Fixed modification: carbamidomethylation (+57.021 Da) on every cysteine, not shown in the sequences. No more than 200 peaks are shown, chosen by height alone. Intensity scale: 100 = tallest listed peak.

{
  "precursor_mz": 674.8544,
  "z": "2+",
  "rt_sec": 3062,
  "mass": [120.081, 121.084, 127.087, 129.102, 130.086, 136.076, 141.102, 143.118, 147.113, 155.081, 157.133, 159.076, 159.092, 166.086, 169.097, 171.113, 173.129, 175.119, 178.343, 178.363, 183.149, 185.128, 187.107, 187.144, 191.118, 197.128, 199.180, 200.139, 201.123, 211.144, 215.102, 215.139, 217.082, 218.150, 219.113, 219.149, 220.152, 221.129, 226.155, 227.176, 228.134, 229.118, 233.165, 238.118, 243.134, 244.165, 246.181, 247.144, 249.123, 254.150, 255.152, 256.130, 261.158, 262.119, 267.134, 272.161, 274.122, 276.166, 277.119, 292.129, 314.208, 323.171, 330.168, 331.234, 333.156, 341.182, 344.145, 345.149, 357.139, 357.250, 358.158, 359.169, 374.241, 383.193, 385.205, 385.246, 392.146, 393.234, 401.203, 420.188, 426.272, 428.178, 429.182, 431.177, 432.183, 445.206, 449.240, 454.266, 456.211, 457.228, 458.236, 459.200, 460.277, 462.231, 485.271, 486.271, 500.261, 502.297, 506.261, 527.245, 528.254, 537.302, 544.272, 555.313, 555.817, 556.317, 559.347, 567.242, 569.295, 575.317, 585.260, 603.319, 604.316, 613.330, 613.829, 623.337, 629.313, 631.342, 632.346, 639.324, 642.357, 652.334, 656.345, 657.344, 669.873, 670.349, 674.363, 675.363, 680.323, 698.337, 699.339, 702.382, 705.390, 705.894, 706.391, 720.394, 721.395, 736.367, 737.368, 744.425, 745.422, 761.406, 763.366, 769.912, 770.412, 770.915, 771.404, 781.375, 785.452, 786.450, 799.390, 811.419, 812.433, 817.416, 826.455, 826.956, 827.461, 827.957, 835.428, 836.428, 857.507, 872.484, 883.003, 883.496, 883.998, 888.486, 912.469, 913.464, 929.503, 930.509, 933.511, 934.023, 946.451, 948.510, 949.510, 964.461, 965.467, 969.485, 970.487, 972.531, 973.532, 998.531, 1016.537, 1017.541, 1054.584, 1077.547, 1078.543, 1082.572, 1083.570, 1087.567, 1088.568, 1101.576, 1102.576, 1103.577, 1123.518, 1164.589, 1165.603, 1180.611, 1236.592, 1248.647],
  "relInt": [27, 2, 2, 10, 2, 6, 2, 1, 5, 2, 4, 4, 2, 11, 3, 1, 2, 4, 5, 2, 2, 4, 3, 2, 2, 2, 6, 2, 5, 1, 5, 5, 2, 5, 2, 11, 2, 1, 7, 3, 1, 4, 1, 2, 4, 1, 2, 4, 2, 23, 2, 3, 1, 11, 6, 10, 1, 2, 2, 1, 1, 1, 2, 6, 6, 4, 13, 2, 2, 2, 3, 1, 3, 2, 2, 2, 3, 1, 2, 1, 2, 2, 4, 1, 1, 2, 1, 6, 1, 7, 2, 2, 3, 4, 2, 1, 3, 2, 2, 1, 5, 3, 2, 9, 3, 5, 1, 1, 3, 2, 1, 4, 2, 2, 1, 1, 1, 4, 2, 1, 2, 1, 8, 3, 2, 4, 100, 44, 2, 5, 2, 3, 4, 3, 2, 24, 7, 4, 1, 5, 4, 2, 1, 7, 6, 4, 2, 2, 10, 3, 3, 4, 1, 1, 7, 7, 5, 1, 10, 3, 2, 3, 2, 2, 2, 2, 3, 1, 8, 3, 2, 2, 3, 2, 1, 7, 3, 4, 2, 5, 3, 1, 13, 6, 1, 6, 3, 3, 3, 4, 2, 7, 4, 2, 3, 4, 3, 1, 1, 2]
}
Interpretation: ASIIEDPKDLTF 0.99
Modified residues: none
Molecular formula: C61H97N13O21
Precursor mass error: +1.5 ppm
Cleavage: one end was not made by the enzyme
Residues the ladder does not order: A1-S2, E5-D6, K8-D9
Annotation:
166.09 → y1 +F
267.13 → y2 +T
623.34 → y5 +KDL
720.39 → y6 +P
964.46 → y8 +ED
1077.55 → y9 +I
159.08 → b2 +AS
272.16 → b3 +I
385.25 → b4 +I
629.31 → b6 +ED
969.49 → b9 +PKD
1082.57 → b10 +L
249.12 → y2-H2O
702.38 → y6-H2O
817.42 → y7-H2O
946.45 → y8-H2O
254.15 → b3-H2O
244.17 → a3
357.25 → a4
1054.58 → a10
314.21 → internal SII
330.17 → internal DLT
341.18 → internal DPK
358.16 → internal IED
454.27 → internal PKDL
456.21 → internal DPKD
555.31 → internal PKDLT
120.08 → Imm-F
121.08 → Imm-F isotope
255.15 → b3-H2O isotope
556.32 → internal PKDLT isotope
721.40 → y6 isotope
965.47 → y8 isotope
970.49 → b9 isotope
1078.54 → y9 isotope
1083.57 → b10 isotope

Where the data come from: Sample species: Arabidopsis thaliana. Sample conditions: material: whole seedlings; time: 11 days old. Digestion enzyme: trypsin. Instrument used: Orbitrap Fusion Lumos. Fragmentation used: HCD.